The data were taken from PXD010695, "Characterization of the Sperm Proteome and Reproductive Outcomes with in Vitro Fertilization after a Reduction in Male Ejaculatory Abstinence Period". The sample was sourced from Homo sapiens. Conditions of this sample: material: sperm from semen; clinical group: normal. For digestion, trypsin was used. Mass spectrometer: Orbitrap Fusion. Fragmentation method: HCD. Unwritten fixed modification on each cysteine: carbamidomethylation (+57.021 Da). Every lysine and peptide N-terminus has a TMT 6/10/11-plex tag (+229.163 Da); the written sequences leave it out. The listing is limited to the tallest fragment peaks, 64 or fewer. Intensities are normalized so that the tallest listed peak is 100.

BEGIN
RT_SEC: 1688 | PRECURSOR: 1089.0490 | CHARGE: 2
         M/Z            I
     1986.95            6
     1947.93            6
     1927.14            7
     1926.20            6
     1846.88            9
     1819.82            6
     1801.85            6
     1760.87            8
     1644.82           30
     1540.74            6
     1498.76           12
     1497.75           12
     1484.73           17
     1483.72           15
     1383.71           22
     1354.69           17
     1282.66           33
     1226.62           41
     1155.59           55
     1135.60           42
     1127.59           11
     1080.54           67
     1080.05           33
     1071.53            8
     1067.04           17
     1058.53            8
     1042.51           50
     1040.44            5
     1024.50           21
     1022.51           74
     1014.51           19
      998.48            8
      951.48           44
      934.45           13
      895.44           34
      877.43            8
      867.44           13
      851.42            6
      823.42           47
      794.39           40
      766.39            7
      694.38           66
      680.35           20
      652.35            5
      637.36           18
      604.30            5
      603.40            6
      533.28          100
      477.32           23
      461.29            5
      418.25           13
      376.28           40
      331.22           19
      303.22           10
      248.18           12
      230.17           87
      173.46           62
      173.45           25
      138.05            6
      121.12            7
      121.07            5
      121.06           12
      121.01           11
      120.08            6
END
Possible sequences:
#1 TSDFNTFLAQEGCTK, probability 0.99
Modified residues: only the fixed ones; Calculated mass: 2176.0876 Da; Mass error: -1.9 ppm; Backbone bonds with an ion: 14 of 14; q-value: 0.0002; From protein: Cysteine and histidine-rich domain-containing protein 1 (CHORDC1, Q9UHD1); Neutral mass: 2176.083 Da; Stretches of unproven order: none
Peak assignments: 120.08: imm(F), 230.17: whole tag, 303.22: a(1), 331.22: b(1), 376.28: y(1), 418.25: b(2), 477.32: y(2), 533.28: b(3), 637.36: y(3), 652.35: a(4), 680.35: b(4), 694.38: y(4), 766.39: a(5), 794.39: b(5), 823.42: y(5), 867.44: a(6), 877.43: b(6)-H2O, 895.44: b(6), 934.45: y(6)-NH3, 951.48: y(6), 1014.51: a(7), 1022.51: y(7), 1024.50: b(7)-H2O, 1042.51: b(7), 1080.05: precursor-H2O++, 1080.54: precursor-NH3++, 1127.59: a(8), 1135.60: y(8), 1155.59: b(8), 1226.62: b(9), 1282.66: y(9), 1354.69: b(10), 1383.71: y(10), 1483.72: b(11), 1484.73: b(11) M+1, 1497.75: y(11), 1498.76: y(11) M+1, 1540.74: b(12), 1644.82: y(12), 1846.88: y(14)